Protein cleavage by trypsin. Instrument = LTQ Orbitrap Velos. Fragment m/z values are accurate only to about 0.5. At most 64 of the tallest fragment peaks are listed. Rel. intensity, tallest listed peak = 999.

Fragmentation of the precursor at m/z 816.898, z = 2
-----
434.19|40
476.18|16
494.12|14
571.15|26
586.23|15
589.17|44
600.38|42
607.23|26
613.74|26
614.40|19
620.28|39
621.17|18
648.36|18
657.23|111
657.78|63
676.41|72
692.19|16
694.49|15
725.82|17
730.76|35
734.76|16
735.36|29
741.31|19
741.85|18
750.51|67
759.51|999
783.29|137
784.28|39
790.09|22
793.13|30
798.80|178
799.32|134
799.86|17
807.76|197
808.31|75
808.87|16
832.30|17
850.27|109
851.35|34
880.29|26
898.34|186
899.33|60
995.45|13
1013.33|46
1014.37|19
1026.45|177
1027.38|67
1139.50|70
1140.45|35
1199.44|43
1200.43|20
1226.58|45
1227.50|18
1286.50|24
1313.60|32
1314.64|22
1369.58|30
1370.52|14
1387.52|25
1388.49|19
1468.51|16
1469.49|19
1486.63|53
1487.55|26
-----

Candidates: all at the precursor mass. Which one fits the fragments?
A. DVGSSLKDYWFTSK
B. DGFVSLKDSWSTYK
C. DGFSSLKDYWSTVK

The answer is C.

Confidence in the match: almost certain, 99%
Fragment annotation: 434.19: y4, 620.28: y5, 783.29: y6, 898.34: y7, 1026.45: y8, 1139.50: y9, 1226.58: y10, 613.74: y10²⁺, 1313.60: y11, 657.23: y11²⁺, 730.76: y12²⁺, 759.51: y13²⁺, 494.12: b5, 607.23: b6, 735.36: b7, 850.27: b8, 1013.33: b9, 1199.44: b10, 1286.50: b11, 1387.52: b12, 1486.63: b13, 880.29: y7-H2O, 589.17: b6-H2O, 832.30: b8-H2O, 1369.58: b12-H2O, 807.76: p-H2O²⁺, 621.17: y5+i, 784.28: y6+i, 851.35: b8+i, 899.33: y7+i, 1014.37: b9+i, 1027.38: y8+i, 1140.45: y9+i, 1200.43: b10+i, 1227.50: y10+i, 1314.64: y11+i, 1388.49: b12+i, 1487.55: b13+i